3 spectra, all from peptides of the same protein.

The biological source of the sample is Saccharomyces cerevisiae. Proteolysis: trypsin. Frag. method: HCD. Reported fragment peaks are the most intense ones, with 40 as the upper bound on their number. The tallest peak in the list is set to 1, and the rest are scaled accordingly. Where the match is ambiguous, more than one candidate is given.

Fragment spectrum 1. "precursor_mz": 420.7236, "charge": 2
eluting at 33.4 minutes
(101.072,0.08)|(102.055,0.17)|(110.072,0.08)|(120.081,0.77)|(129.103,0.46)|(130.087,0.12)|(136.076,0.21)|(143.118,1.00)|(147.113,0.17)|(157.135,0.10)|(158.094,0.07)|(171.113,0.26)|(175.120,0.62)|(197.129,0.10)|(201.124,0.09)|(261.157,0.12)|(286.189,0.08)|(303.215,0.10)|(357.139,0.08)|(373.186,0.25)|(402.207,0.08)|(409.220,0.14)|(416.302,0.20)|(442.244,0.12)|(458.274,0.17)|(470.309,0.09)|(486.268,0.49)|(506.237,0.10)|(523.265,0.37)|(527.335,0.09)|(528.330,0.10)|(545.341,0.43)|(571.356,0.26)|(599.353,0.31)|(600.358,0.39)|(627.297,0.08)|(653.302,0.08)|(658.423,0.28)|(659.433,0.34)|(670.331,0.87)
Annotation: 175.120 -> y1 +R | 409.220 -> y3 +SF | 523.265 -> y4 +N | 670.331 -> y5 +F | 171.113 -> b2 +AV | 158.094 -> y1-17 | 506.237 -> y4-17 | 653.302 -> y5-17 | 143.118 -> a2 | 120.081 -> Imm-F
Likeliest peptide: AVFNSFR
Confidence: 95%

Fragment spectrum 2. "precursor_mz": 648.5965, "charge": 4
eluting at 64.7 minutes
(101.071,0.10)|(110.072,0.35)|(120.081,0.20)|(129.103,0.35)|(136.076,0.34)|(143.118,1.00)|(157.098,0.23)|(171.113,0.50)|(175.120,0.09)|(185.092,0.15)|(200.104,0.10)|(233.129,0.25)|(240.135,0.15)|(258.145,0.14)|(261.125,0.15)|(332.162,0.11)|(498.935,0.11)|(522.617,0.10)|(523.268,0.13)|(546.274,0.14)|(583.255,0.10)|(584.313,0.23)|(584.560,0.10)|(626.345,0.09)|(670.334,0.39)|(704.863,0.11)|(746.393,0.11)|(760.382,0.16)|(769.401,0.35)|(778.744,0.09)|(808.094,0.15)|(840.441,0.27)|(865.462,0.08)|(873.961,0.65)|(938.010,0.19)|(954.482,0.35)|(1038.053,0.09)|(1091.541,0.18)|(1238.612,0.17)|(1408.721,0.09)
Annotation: 175.120 -> y1 +R | 523.268 -> y4 +NSF | 670.334 -> y5 +F | 769.401 -> y6 +V | 840.441 -> y7 +A | 954.482 -> y8 +N | 1091.541 -> y9 +H | 546.274 -> y9^2+ | 1238.612 -> y10 +F | 1408.721 -> y12 +GI | 704.863 -> y12^2+ | 873.961 -> y15^2+ +PLQ | 938.010 -> y16^2+ +K | 746.393 -> y19^3+ +YAQ | 778.744 -> y20^3+ +P | 584.313 -> y20^4+ | 171.113 -> b2 +AV | 258.145 -> b3 +S | 760.382 -> y13-17^2+ | 240.135 -> b3-18 | 143.118 -> a2 | 157.098 -> internal-SP-28 | 185.092 -> internal-SP | 200.104 -> internal-AQ | 233.129 -> internal-PY-28 | 261.125 -> internal-PY | 332.162 -> internal-PYA | 101.071 -> Imm-Q | 110.072 -> Imm-H | 120.081 -> Imm-F | 136.076 -> Imm-Y | 584.560 -> y20^4+ 13C
Likeliest peptide: AVSPYAQKPLQGIFHNAVFNSFR
Confidence: 99%

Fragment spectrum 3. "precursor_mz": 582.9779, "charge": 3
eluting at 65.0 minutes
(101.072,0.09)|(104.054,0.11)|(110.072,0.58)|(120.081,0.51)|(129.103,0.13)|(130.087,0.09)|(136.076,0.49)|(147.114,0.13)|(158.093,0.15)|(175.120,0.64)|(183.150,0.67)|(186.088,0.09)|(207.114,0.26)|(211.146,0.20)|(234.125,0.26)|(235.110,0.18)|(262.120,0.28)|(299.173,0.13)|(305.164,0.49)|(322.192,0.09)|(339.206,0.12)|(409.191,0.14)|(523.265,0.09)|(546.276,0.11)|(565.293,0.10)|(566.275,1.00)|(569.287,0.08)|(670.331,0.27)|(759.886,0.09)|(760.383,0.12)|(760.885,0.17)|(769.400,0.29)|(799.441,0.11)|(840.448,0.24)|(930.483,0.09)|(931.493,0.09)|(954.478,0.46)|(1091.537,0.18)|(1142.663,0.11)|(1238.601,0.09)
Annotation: 175.120 -> y1 +R | 322.192 -> y2 +F | 523.265 -> y4 +NS | 670.331 -> y5 +F | 769.400 -> y6 +V | 840.448 -> y7 +A | 954.478 -> y8 +N | 1091.537 -> y9 +H | 546.276 -> y9^2+ | 1238.601 -> y10 +F | 211.146 -> b2 +PL | 339.206 -> b3 +Q | 158.093 -> y1-17 | 305.164 -> y2-17 | 759.886 -> y13-18^2+ | 760.383 -> y13-17^2+ | 183.150 -> a2 | 186.088 -> internal-QG | 207.114 -> internal-SF-28 | 234.125 -> internal-FN-28 | 235.110 -> internal-SF | 262.120 -> internal-FN | 299.173 -> internal-LQG | 101.072 -> Imm-Q | 110.072 -> Imm-H | 120.081 -> Imm-F | 760.885 -> y13-17^2+ 13C
Likeliest peptide: PLQGIFHNAVFNSFR
Confidence: 99%

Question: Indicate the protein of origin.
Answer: Cytochrome b-c1 complex subunit 8, mitochondrial (QCR8, P08525).

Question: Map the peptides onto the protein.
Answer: AVSPYAQKPLQGIFHNAVFNSFR (28-50), PLQGIFHNAVFNSFR (36-50), AVFNSFR (44-50).

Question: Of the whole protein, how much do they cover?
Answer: 23 of 94 residues; coverage 24%.